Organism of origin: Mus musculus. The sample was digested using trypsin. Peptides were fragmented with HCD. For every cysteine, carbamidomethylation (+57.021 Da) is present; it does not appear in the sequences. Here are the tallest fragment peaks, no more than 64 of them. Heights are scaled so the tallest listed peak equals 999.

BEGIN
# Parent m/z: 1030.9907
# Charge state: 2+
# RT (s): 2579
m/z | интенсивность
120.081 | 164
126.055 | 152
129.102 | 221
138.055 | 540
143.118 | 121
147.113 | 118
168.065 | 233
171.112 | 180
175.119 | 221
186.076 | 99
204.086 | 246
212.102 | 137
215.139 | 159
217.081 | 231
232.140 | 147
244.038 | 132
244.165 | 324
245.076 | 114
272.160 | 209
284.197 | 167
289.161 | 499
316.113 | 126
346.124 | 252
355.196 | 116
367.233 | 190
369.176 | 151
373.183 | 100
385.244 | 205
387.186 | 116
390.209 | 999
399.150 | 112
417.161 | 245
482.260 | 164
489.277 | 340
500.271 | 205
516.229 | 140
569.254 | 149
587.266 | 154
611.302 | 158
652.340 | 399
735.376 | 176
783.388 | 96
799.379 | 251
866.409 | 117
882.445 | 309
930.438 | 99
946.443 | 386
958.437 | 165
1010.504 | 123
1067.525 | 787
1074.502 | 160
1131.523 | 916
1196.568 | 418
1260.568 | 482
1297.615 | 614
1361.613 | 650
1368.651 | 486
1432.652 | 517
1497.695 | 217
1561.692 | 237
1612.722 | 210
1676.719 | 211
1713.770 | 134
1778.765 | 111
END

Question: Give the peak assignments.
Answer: 390.209: y4 | 1131.523: y10 | 1067.525: y10-CH4SO | 1361.613: y12 | 1297.615: y12-CH4SO | 1432.652: y13 | 289.161: y3 | 1368.651: y13-CH4SO | 1260.568: y11 | 1196.568: y11-CH4SO | 652.340: y6 | 946.443: y8 | 489.277: y5 | 882.445: y8-CH4SO | 346.124: int. TDE | 799.379: y7 | 417.161: int. TDEA | 1561.692: y14 | 217.081: int. TD | 175.119: y1 | 1497.695: y14-CH4SO | 1676.719: y15 | 1612.722: y15-CH4SO | 272.160: int. GIT | 385.244: b4 | 500.271: b5 | 367.233: b4-H2O | 171.112: b2 | 735.376: y7-CH4SO | 284.197: b3 | 120.081: imm(F) | 482.260: b5-H2O | 1074.502: y9 | 215.139: int. IT | 611.302: b6-H2O | 232.140: y2 | 1713.770: y16-CH4SO | 316.113: int. DEA | 1010.504: y9-CH4SO | 143.118: a2 | 387.186: int. GITD | 245.076: int. DE | 373.183: y4-NH3 | 930.438: b9 | 783.388: b8-H2O

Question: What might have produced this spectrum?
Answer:
- LGITDEATEGQFM(+15.99)YVTGGR (probable)

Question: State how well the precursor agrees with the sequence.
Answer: The deviation from the calculated m/z of 1030.9833 is +7.2 ppm.